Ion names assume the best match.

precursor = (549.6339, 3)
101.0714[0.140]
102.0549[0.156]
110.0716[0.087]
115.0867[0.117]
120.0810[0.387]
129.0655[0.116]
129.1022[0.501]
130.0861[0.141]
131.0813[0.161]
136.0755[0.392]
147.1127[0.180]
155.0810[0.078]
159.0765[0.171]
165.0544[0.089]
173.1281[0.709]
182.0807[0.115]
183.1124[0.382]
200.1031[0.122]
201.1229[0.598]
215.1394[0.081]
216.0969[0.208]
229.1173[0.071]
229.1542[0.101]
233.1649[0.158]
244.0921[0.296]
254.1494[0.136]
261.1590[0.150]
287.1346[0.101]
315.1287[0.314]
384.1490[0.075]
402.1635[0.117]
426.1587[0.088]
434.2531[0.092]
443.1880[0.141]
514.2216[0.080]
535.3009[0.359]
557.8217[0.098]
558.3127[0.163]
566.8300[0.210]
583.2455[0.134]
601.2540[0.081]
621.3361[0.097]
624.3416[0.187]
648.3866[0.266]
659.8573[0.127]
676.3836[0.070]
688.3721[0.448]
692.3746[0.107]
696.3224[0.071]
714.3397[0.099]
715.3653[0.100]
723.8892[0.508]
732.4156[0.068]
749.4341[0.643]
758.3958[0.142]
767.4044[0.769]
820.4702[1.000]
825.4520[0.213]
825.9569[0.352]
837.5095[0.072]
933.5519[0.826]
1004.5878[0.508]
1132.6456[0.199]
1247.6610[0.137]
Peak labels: 101.0714 = imm(Q), 129.0655 = internal AG, 129.1022 = y(1)-H2O, 130.0861 = y(1)-NH3, 131.0813 = internal SA-CO, 147.1127 = y(1), 159.0765 = internal SA, 173.1281 = a(2), 183.1124 = b(2)-H2O, 200.1031 = internal QA, 201.1229 = b(2), 215.1394 = internal TL, 216.0969 = internal SAG, 244.0921 = internal DQ, 254.1494 = b(3)-H2O, 287.1346 = internal SAGA, 315.1287 = internal ADQ, 434.2531 = y(3), 535.3009 = y(4), 557.8217 = y(10)-H2O^2, 558.3127 = y(10)-NH3^2, 566.8300 = y(10)^2, 624.3416 = y(11)^2, 648.3866 = y(5), 659.8573 = y(12)^2, 688.3721 = y(13)^2, 714.3397 = b(8), 723.8892 = y(14)^2, 749.4341 = y(6), 758.3958 = y(15)-H2O^2, 767.4044 = y(15)^2, 820.4702 = y(7), 933.5519 = y(8), 1004.5878 = y(9), 1132.6456 = y(10)
Leading candidate: ISAGADQALATLTMRK
Match probability: 0.99
Modifications: none | Chemical formula: C69H123N21O23S | Explained intensity: 74% | Cleavages seen: 14 of 15 | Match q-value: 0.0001 | Protein match: Tensin-2 (TNS2, Q63HR2) | Precursor neutral mass: 1645.880 Da

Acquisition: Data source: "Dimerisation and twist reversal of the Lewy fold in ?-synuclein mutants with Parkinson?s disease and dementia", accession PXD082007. Organism of origin: Homo sapiens. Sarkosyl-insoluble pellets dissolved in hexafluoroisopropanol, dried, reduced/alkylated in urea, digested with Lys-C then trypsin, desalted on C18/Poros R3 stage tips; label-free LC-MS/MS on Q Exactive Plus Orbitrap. Experimental condition: material: brain; extract: sarkosyl-insoluble fraction; method: label-free LC-MS/MS, Q Exactive Plus. Digestion protease: trypsin. The fragments were produced by HCD.